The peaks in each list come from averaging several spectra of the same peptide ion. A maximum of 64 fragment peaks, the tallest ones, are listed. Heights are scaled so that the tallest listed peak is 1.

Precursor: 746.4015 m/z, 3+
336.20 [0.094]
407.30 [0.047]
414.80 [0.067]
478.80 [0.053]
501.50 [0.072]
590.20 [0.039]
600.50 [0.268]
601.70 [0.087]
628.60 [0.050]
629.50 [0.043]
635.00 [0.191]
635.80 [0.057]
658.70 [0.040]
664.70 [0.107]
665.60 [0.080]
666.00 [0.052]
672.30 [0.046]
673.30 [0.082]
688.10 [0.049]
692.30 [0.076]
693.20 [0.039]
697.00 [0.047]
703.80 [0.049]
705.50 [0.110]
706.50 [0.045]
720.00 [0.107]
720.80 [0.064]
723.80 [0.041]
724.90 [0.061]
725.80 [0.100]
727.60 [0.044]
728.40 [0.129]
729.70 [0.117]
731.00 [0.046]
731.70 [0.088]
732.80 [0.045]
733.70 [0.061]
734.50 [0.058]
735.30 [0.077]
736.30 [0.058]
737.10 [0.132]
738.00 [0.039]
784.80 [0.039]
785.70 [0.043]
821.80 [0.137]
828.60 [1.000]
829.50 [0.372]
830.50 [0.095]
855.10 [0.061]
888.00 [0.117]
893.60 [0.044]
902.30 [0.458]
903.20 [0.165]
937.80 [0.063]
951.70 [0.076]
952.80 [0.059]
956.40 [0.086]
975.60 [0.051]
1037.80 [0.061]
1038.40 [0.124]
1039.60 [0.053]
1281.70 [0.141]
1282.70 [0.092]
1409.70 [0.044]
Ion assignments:
  828.60 y7 or y14++
  902.30 y15++
  600.50 y5
  635.00 y16+++
  1281.70 b11
  728.40 y12++
  705.50 b12++
  664.70 y11++
  336.20 b3
  1282.70 b11 M+1
  731.70 y6
  956.40 y8
  673.30 y17+++
  951.70 y16++
  501.50 y4
  414.80 y7++
  1037.80 y18++
  732.80 y6 M+1
  1409.70 b12
Possible sequences: {"YGDVFSLQKGWKPMVIVNR": "firm, 99%"}
Mods: none; Formula: C104H161N27O26S; Monoisotopic mass: 2236.1827 Da; Bonds covered: 11 of 18; Taxon: Rattus norvegicus

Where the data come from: Sample species: Rattus norvegicus. How were the ions fragmented? By CID. Low-resolution MS/MS; allow 0.5 m/z on fragment masses.